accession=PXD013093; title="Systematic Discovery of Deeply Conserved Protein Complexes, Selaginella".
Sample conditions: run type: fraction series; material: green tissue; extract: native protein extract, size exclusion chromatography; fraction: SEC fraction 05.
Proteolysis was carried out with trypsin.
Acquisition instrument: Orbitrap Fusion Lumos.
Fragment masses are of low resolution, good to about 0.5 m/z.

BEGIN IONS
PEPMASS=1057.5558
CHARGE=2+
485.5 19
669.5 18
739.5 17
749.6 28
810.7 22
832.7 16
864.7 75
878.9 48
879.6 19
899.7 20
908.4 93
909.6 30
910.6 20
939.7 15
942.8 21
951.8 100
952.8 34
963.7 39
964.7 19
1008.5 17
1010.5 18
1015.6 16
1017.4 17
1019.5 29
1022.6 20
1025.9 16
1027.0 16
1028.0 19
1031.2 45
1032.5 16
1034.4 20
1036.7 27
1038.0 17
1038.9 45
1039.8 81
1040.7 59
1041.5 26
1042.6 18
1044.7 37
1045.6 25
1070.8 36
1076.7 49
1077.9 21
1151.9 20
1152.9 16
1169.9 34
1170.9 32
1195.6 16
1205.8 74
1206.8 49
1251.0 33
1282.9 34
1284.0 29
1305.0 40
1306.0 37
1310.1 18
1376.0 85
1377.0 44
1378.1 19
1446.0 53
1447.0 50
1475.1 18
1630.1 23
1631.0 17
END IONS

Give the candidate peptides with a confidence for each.
IVSPNEVAVELVDSGGSQSVK
Posterior probability: 99%
Lower-ranked matches: nothing close

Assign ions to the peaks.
[(739.5, "b7"), (749.6, "y8"), (810.7, "b8"), (864.7, "y9"), (908.4, "y18^2"), (951.8, "y19^2"), (963.7, "y10"), (964.7, "y10 M+1"), (1038.9, "b10"), (1076.7, "y11"), (1077.9, "y11 M+1"), (1151.9, "b11"), (1152.9, "b11 M+1"), (1205.8, "y12"), (1206.8, "y12 M+1"), (1251.0, "b12"), (1305.0, "y13"), (1306.0, "y13 M+1"), (1376.0, "y14"), (1377.0, "y14 M+1"), (1475.1, "y15")]

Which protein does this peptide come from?
Dihydrolipoyl dehydrogenase (SELMODRAFT_270051, D8TCV6), residues 159 to 179.

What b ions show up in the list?
b7, b8, b10, b11 and b12.

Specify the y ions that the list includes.
y8, y9, y10, y11, y12, y13, y14, y15, y18 and y19.